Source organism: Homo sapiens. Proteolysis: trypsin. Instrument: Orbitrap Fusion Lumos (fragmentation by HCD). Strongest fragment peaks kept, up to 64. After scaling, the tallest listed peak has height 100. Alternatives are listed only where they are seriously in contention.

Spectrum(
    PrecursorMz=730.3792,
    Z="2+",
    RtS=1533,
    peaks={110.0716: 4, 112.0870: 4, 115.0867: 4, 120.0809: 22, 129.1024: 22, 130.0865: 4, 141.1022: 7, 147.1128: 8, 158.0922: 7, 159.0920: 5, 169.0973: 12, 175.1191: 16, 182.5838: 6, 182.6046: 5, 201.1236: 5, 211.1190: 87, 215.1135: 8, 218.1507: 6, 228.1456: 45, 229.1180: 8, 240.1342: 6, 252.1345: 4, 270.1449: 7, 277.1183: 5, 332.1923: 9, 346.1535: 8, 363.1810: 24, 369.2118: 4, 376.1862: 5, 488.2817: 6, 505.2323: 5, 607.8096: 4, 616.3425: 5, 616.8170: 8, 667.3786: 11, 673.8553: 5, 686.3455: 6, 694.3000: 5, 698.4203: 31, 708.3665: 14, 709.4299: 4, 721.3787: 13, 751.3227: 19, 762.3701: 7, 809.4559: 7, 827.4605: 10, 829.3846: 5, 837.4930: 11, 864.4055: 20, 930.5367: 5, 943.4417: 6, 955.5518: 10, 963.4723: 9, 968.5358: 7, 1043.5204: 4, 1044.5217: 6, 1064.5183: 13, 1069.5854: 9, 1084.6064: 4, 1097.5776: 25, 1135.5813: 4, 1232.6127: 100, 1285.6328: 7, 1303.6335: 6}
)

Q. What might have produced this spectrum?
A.
1) ARPATVLGAMEMGR: 99%

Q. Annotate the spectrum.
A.
175.1191: y1
363.1810: y3
694.3000: y6
751.3227: y7
864.4055: y8
963.4723: y9
1064.5183: y10
1232.6127: y12
228.1456: b2
709.4299: b7
837.4930: b9
968.5358: b10
1097.5776: b11
1285.6328: b13
158.0922: y1-NH3
215.1135: y2-NH3
346.1535: y3-NH3
607.8096: y12-H2O++
686.3455: y13-NH3++
211.1190: b2-NH3
1069.5854: a11
721.3787: p-H2O++
141.1022: int. PA-CO
169.0973: int. PA
201.1236: int. TV
252.1345: int. PAT-H2O
270.1449: int. PAT
369.2118: int. PATV
112.0870: Imm-R-NH3

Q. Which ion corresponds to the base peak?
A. m/z 1232.6127 is due to y12, that is, the last 12 residues (PATVLGAMEMGR), charge 1+.

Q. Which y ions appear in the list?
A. y1, y3, y6, y7, y8, y9, y10 and y12.

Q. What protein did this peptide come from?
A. Aldo-keto reductase family 7 member A3 (AKR7A3, O95154), residues 8 to 21; number of other genes with the same peptide: 1.